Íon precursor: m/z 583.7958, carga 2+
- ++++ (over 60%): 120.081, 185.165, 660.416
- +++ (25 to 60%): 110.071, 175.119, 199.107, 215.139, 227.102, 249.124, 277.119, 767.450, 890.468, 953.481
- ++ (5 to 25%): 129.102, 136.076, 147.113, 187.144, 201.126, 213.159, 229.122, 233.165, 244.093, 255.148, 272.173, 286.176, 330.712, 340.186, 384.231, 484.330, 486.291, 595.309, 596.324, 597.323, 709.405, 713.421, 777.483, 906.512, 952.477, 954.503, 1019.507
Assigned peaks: 120.081 immonium F, 175.119 y1, 249.124 a2, 277.119 b2, 330.712 y5++, 660.416 y5, 890.468 y7, 1019.507 y8
Suggested sequence: FEDDPFLKR
Estimated probability: 0.95
Lower-ranked matches: none close
Elemental formula: C54H79N13O16
Calculated monoisotopic mass: 1165.5768 Da
Error: +0.2 ppm
Intensity explained: 34%
Taxon: Bos taurus
Termini: one end was not made by the enzyme

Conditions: The sample derives from Bos taurus. Sample details: strain: Holstein; material: rumen epithelium. Proteolytic enzyme: trypsin. The fragmentation method was HCD, and the measurements were made on Q Exactive HF.